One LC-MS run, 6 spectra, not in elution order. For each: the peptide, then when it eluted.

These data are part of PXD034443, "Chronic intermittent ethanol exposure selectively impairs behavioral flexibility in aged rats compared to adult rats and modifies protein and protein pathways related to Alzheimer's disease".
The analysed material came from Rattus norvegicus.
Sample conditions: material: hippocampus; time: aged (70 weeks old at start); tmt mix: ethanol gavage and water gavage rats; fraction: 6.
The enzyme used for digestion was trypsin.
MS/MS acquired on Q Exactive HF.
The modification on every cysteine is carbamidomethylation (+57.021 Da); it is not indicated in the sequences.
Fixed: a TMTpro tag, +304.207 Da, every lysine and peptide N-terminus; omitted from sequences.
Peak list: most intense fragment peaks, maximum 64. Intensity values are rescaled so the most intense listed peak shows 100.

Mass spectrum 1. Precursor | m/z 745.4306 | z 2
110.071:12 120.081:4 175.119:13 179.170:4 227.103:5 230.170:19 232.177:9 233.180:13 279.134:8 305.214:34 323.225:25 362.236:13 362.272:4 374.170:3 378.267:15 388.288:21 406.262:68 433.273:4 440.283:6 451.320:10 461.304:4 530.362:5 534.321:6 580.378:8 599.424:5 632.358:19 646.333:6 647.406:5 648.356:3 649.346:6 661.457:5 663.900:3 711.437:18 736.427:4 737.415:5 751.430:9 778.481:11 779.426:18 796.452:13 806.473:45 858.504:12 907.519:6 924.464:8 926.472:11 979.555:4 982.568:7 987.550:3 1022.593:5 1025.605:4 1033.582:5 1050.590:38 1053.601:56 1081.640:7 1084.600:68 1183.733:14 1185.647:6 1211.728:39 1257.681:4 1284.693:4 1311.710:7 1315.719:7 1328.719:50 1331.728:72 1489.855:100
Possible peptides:
1) TPEFKPY, 0.95
Annotation:
110.071 12 ?
120.081 4 immonium F
175.119 13 ?
179.170 4 ?
227.103 5 ?
230.170 19 ?
232.177 9 ?
233.180 13 ?
279.134 8 y2
305.214 34 intact tag
323.225 25 ?
362.236 13 ?
362.272 4 ?
374.170 3 int(PEF)
378.267 15 a1
388.288 21 ?
406.262 68 b1
433.273 4 ?
440.283 6 ?
451.320 10 ?
461.304 4 ?
530.362 5 ?
534.321 6 ?
580.378 8 ?
599.424 5 ?
632.358 19 b3
646.333 6 ?
647.406 5 ?
648.356 3 ?
649.346 6 ?
661.457 5 ?
663.900 3 ?
711.437 18 y3
736.427 4 precursor-H2O++
737.415 5 ?
751.430 9 a4
778.481 11 ?
779.426 18 b4
796.452 13 ?
806.473 45 int(PEFK)
858.504 12 y4
907.519 6 ?
924.464 8 ?
926.472 11 ?
979.555 4 ?
982.568 7 ?
987.550 3 y5
1022.593 5 ?
1025.605 4 ?
1033.582 5 ?
1050.590 38 ?
1053.601 56 ?
1081.640 7 ?
1084.600 68 y6
1183.733 14 a5
1185.647 6 ?
1211.728 39 b5
1257.681 4 ?
1284.693 4 ?
1311.710 7 ?
1315.719 7 ?
1328.719 50 ?
1331.728 72 ?
1489.855 100 precursor
Elution time: 59.8 minutes

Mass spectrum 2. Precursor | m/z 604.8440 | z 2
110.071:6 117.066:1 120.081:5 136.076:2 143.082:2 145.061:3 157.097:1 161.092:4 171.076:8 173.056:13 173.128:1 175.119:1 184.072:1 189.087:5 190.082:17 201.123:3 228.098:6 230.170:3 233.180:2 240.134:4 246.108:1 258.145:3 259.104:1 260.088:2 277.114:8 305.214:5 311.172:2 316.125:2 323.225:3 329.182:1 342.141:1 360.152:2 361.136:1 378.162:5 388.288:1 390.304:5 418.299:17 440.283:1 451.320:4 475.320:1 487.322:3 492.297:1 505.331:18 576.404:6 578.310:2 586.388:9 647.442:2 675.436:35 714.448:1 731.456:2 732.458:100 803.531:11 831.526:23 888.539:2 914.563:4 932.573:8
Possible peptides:
1) ISVAGVTSGN, 0.99
Annotation:
110.071 6 ?
117.066 1 int(SG-CO)
120.081 5 ?
136.076 2 ?
143.082 2 ?
145.061 3 int(SG)
157.097 1 int(GV)
161.092 4 int(TS-CO)
171.076 8 int(TS-H2O)
173.056 13 y2-NH3
173.128 1 int(VT-CO)
175.119 1 ?
184.072 1 ?
189.087 5 int(TS)
190.082 17 y2
201.123 3 int(VT)
228.098 6 int(TSG-H2O)
230.170 3 ?
233.180 2 ?
240.134 4 int(SVA-H2O)
246.108 1 int(TSG)
258.145 3 int(SVA)
259.104 1 y3-H2O
260.088 2 y3-NH3
277.114 8 y3
305.214 5 intact tag
311.172 2 ?
316.125 2 ?
323.225 3 ?
329.182 1 int(AGVT)
342.141 1 ?
360.152 2 y4-H2O
361.136 1 y4-NH3
378.162 5 y4
388.288 1 ?
390.304 5 a1
418.299 17 b1
440.283 1 ?
451.320 4 ?
475.320 1 ?
487.322 3 b2-H2O
492.297 1 ?
505.331 18 b2
576.404 6 a3
578.310 2 ?
586.388 9 b3-H2O
647.442 2 a4
675.436 35 b4
714.448 1 b5-H2O
731.456 2 ?
732.458 100 b5
803.531 11 a6
831.526 23 b6
888.539 2 ?
914.563 4 b7-H2O
932.573 8 b7
Elution time: 65.6 minutes

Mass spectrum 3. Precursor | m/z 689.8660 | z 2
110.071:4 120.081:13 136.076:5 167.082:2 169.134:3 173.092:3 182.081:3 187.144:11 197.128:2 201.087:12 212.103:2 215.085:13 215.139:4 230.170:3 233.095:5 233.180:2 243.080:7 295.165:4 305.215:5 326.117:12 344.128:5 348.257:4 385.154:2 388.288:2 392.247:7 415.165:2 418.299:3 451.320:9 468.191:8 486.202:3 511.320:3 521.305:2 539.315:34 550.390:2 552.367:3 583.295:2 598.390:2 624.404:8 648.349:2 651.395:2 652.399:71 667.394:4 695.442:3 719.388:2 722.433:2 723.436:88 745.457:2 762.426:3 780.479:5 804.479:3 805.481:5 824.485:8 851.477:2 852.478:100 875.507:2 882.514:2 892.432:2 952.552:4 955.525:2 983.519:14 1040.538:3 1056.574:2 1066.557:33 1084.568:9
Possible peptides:
1) SFIAEMTIY, 0.99
Annotation:
110.071 4 ?
120.081 13 immonium F
136.076 5 immonium Y
167.082 2 ?
169.134 3 ?
173.092 3 int(AE-CO)
182.081 3 y1
187.144 11 int(TI-CO)
197.128 2 int(TI-H2O)
201.087 12 int(AE)
212.103 2 ?
215.085 13 int(MT-H2O)
215.139 4 int(TI)
230.170 3 ?
233.095 5 int(MT)
233.180 2 ?
243.080 7 ?
295.165 4 y2
305.215 5 intact tag
326.117 12 ?
344.128 5 ?
348.257 4 ?
385.154 2 ?
388.288 2 ?
392.247 7 b1
415.165 2 ?
418.299 3 ?
451.320 9 ?
468.191 8 ?
486.202 3 ?
511.320 3 a2
521.305 2 b2-H2O
539.315 34 b2
550.390 2 ?
552.367 3 ?
583.295 2 ?
598.390 2 ?
624.404 8 a3
648.349 2 ?
651.395 2 ?
652.399 71 b3
667.394 4 ?
695.442 3 a4
719.388 2 ?
722.433 2 ?
723.436 88 b4
745.457 2 ?
762.426 3 ?
780.479 5 ?
804.479 3 ?
805.481 5 ?
824.485 8 a5
851.477 2 ?
852.478 100 b5
875.507 2 ?
882.514 2 ?
892.432 2 ?
952.552 4 ?
955.525 2 a6
983.519 14 b6
1040.538 3 ?
1056.574 2 a7
1066.557 33 b7-H2O
1084.568 9 b7
Elution time: 100.0 minutes

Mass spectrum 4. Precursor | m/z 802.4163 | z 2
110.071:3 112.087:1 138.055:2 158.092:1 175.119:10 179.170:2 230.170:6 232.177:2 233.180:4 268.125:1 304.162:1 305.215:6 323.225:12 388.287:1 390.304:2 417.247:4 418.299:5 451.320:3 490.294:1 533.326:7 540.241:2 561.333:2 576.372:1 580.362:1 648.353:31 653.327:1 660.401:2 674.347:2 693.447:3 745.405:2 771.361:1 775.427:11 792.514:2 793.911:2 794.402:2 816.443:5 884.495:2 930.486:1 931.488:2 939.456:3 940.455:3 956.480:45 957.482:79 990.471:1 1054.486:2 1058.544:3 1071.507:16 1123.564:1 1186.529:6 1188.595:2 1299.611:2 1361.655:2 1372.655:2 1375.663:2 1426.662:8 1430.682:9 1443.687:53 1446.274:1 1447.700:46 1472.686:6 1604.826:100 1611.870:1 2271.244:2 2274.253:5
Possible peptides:
1) LDDPANQEIER, 0.99
Annotation:
110.071 3 ?
112.087 1 immonium R-NH3
138.055 2 ?
158.092 1 y1-NH3
175.119 10 y1
179.170 2 ?
230.170 6 ?
232.177 2 ?
233.180 4 ?
268.125 1 ?
304.162 1 y2
305.215 6 intact tag
323.225 12 ?
388.287 1 ?
390.304 2 a1
417.247 4 y3
418.299 5 b1
451.320 3 ?
490.294 1 ?
533.326 7 b2
540.241 2 int(PANQE)
561.333 2 ?
576.372 1 ?
580.362 1 ?
648.353 31 b3
653.327 1 int(PANQEI)
660.401 2 ?
674.347 2 y5
693.447 3 ?
745.405 2 b4
771.361 1 y6-NH3
775.427 11 ?
792.514 2 ?
793.911 2 ?
794.402 2 ?
816.443 5 b5
884.495 2 ?
930.486 1 b6
931.488 2 b6 13C
939.456 3 y8-NH3
940.455 3 y8-NH3 13C
956.480 45 y8
957.482 79 ?
990.471 1 ?
1054.486 2 y9-NH3
1058.544 3 b7
1071.507 16 y9
1123.564 1 ?
1186.529 6 y10
1188.595 2 ?
1299.611 2 ?
1361.655 2 ?
1372.655 2 ?
1375.663 2 ?
1426.662 8 ?
1430.682 9 ?
1443.687 53 ?
1446.274 1 ?
1447.700 46 ?
1472.686 6 ?
1604.826 100 ?
1611.870 1 ?
2271.244 2 ?
2274.253 5 ?
Elution time: 44.8 minutes

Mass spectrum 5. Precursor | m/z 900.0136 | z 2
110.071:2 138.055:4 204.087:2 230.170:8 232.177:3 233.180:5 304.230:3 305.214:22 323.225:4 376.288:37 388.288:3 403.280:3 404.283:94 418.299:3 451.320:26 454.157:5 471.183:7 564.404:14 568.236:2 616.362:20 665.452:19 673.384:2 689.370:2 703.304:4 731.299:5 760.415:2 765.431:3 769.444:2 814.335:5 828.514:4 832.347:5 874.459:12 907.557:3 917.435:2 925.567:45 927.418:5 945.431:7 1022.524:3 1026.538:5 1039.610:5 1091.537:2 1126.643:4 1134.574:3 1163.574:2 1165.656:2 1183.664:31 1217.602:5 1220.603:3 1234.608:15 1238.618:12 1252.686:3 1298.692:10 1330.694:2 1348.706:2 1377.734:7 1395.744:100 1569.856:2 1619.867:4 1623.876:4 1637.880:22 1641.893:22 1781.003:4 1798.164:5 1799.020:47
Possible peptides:
1) VPN(deam)GSNPYTLK, 0.99
Annotation:
110.071 2 ?
138.055 4 ?
204.087 2 ?
230.170 8 ?
232.177 3 ?
233.180 5 ?
304.230 3 ?
305.214 22 intact tag
323.225 4 ?
376.288 37 a1
388.288 3 ?
403.280 3 ?
404.283 94 b1
418.299 3 ?
451.320 26 y1
454.157 5 ?
471.183 7 int(PN(deam)GSN)
564.404 14 y2
568.236 2 int(PN(deam)GSNP)
616.362 20 b3
665.452 19 y3
673.384 2 b4
689.370 2 y10-H2O++
703.304 4 ?
731.299 5 ?
760.415 2 b5
765.431 3 ?
769.444 2 ?
814.335 5 ?
828.514 4 y4
832.347 5 ?
874.459 12 b6
907.557 3 y5-H2O
917.435 2 ?
925.567 45 y5
927.418 5 ?
945.431 7 ?
1022.524 3 ?
1026.538 5 ?
1039.610 5 y6
1091.537 2 ?
1126.643 4 y7
1134.574 3 b8
1163.574 2 ?
1165.656 2 y8-H2O
1183.664 31 y8
1217.602 5 b9-H2O
1220.603 3 ?
1234.608 15 ?
1238.618 12 ?
1252.686 3 ?
1298.692 10 y9
1330.694 2 b10-H2O
1348.706 2 b10
1377.734 7 y10-H2O
1395.744 100 y10
1569.856 2 ?
1619.867 4 ?
1623.876 4 ?
1637.880 22 ?
1641.893 22 ?
1781.003 4 ?
1798.164 5 ?
1799.020 47 precursor
Elution time: 62.9 minutes

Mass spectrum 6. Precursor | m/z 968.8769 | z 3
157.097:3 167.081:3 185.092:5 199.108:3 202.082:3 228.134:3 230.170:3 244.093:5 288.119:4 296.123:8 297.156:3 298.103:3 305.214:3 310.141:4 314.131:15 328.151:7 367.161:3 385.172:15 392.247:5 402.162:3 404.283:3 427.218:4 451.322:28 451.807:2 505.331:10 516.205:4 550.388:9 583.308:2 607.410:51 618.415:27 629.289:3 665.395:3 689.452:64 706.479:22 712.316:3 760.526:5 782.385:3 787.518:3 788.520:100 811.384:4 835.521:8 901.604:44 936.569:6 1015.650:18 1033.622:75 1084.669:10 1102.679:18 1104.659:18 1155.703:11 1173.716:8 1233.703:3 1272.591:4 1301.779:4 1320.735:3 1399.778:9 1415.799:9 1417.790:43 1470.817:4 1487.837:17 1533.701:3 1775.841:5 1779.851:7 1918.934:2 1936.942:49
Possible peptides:
1) SLIAVINSAQDAPSEAPTEVGVK, 0.99
Annotation:
157.097 3 int(VG)
167.081 3 int(PS-H2O)
185.092 5 int(PS)
199.108 3 int(PT)
202.082 3 int(NS)
228.134 3 int(IN)
230.170 3 ?
244.093 5 int(QD)
288.119 4 int(SEA)
296.123 8 ?
297.156 3 ?
298.103 3 ?
305.214 3 intact tag
310.141 4 int(PTE-H2O)
314.131 15 ?
328.151 7 int(PTE)
367.161 3 ?
385.172 15 int(APSE)
392.247 5 b1
402.162 3 int(SAQD)
404.283 3 ?
427.218 4 int(PTEV)
451.322 28 y1
451.807 2 ?
505.331 10 b2
516.205 4 ?
550.388 9 y2
583.308 2 int(PTEVGV)
607.410 51 y3
618.415 27 b3
629.289 3 ?
665.395 3 ?
689.452 64 b4
706.479 22 y4
712.316 3 ?
760.526 5 a5
782.385 3 ?
787.518 3 ?
788.520 100 b5
811.384 4 ?
835.521 8 y5
901.604 44 b6
936.569 6 y6
1015.650 18 b7
1033.622 75 y7
1084.669 10 b8-H2O
1102.679 18 b8
1104.659 18 y8
1155.703 11 b9-H2O
1173.716 8 b9
1233.703 3 y9
1272.591 4 ?
1301.779 4 b10
1320.735 3 y10
1399.778 9 b11-NH3
1415.799 9 ?
1417.790 43 y11
1470.817 4 b12-NH3
1487.837 17 b12
1533.701 3 ?
1775.841 5 ?
1779.851 7 ?
1918.934 2 ?
1936.942 49 ?
Elution time: 87.7 minutes